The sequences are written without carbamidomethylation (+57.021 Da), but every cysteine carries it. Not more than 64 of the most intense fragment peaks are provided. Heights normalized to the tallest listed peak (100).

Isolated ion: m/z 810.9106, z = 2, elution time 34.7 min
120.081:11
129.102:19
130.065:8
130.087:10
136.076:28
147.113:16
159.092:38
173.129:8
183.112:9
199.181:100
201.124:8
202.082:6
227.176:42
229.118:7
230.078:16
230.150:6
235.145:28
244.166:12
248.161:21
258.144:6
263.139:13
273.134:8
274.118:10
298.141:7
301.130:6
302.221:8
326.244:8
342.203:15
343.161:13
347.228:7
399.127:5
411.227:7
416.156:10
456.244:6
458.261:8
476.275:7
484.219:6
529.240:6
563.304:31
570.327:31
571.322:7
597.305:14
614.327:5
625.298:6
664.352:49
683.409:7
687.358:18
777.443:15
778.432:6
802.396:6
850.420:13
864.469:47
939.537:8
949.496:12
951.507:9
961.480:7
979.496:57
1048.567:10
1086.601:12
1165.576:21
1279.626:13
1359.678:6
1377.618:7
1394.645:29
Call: LLDNWDSLTST(fo)VTK
How sure: moderate, 80%
Lower-ranked matches: LLDNWDSLTS(fo)TVTK [very weak, 5%]
Neutral mass: 1619.807 Da
Fragment assignments, taking the likeliest candidate: y1-H2O+ = 129.102; y1-NH3+ = 130.087; y1+ = 147.113; immonium W = 159.092; internal-SL-CO = 173.129; internal-SL-H2O = 183.112; a2+ = 199.181; internal-SL = 201.124; internal-DN-CO = 202.082; b2+ = 227.176; internal-LD = 229.118; internal-DN = 230.078; y2-H2O+ = 230.150; y2+ = 248.161; internal-NW-CO = 273.134; internal-NW = 301.130; b3+ = 342.203; internal-LDN = 343.161; y3+ = 347.228; internal-DNW = 416.156; b4+ = 456.244; y4-H2O+ = 458.261; y4+ = 476.275; internal-LDNW = 529.240; y5+ = 563.304; b5-NH3+ = 625.298; y6+ = 664.352; y7+ = 777.443; parent-NH3++ = 802.396; y8+ = 864.469; y9-H2O+ = 961.480; y9+ = 979.496; y10+ = 1165.576; y11+ = 1279.626; y12-NH3+ = 1377.618; y12+ = 1394.645

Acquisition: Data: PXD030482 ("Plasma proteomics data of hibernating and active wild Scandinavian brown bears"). Derived from Ursus arctos arctos. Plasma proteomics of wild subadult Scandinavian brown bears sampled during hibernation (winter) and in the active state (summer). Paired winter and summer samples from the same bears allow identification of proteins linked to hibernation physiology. Recorded for this sample: material: blood plasma (EDTA); extract: 50K MWCO filter permeate. The enzyme used for digestion was trypsin. These are HCD spectra acquired on Q Exactive HF.